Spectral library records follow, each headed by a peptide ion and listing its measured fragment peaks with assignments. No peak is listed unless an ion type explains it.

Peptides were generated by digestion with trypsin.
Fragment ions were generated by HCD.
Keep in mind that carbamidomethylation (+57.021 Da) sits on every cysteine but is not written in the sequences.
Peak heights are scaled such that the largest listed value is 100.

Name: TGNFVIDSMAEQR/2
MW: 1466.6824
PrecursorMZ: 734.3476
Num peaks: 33
159.076 7 b2
172.072 2 internal-GN
175.119 8 y1
219.149 2 internal-FV-CO
234.124 7 internal-NF-CO
245.125 2 a3
247.144 3 internal-FV
255.109 2 b3-H2O
262.118 6 internal-NF
273.119 39 b3
286.152 2 y2-NH3
303.177 15 y2
319.140 5 internal-GNF
361.189 3 internal-NFV
392.192 16 a4
402.176 2 b4-H2O
403.164 2 b4-NH3
420.187 24 b4
432.221 4 y3
491.259 6 a5
501.241 3 b5-H2O
502.229 9 b5-NH3
503.257 9 y4
519.255 6 b5
617.273 1 y5-NH3
634.299 6 y5
721.330 40 y6
836.356 48 y7
931.435 4 y8-H2O
949.439 100 y8
1031.488 2 y9-NH3
1048.508 45 y9
1195.570 15 y10
ID confidence: 0.99

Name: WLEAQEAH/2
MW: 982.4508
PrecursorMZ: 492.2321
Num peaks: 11
156.076 77 y1
159.091 100 imm. W
227.113 40 y2
272.175 89 a2
311.133 12 internal-EAQ-H2O
329.144 11 internal-EAQ
356.156 13 y3
555.254 36 y5
666.280 15 y6-H2O
684.294 41 y6
797.379 34 y7
ID confidence: 0.99

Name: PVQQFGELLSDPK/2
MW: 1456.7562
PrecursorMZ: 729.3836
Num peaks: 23
147.112 14 y1
169.134 53 a2
173.129 4 internal-LS-CO
183.113 4 internal-LS-H2O
187.070 5 internal-GE
197.128 26 b2
201.123 6 internal-LS
226.155 8 y2-H2O
228.134 3 internal-VQ
244.166 100 y2
257.126 6 internal-QQ
300.156 4 internal-GEL
325.187 23 b3
334.140 7 internal-FGE
446.225 8 y4
453.245 14 b4
672.393 7 y6
858.458 28 y8
1005.516 24 y9
1116.556 8 y10-NH3
1244.613 6 y11-NH3
1245.626 8 y11-NH3 iso1
1261.636 7 y11
ID confidence: 0.99